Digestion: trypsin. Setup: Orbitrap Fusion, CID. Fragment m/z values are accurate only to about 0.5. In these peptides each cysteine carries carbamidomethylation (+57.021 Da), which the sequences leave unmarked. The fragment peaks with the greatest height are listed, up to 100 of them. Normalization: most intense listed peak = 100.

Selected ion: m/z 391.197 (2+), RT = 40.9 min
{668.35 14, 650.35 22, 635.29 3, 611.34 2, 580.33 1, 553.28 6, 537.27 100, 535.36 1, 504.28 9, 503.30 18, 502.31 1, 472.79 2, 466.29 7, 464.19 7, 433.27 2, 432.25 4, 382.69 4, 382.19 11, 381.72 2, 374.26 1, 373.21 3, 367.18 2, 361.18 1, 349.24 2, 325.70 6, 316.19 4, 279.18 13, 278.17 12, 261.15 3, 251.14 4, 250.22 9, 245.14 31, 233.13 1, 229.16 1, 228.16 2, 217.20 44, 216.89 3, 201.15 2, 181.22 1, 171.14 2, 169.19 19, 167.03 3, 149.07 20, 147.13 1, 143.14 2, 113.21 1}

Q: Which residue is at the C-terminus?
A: Lysine [K].

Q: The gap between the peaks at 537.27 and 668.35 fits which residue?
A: The separation is 131.08, consistent with methionine (M) at residue mass 131.04.

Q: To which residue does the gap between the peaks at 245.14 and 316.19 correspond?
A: The distance between the peaks is 71.05, which fits the residue mass of alanine (A), 71.04.

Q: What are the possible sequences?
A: IMAGFDK
Confidence: 95%

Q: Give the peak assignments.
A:
147.13 → y1
217.20 → a2
245.14 → b2
316.19 → b3
325.70 → y6-H2O^2
373.21 → b4
382.19 → parent-H2O^2
466.29 → y4
503.30 → b5-NH3
537.27 → y5
635.29 → b6
650.35 → y6-H2O
668.35 → y6

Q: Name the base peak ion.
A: The signal at m/z 537.27 corresponds to y5, namely the last 5 residues (AGFDK), charge 1+.

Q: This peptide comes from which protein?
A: Dihydrolipoyl dehydrogenase (AB1Y20_010686, A0AB34IQE0), residues 245 to 251.

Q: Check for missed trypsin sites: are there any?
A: Missed cleavages: none.

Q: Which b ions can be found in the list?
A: b2, b3, b4 and b6.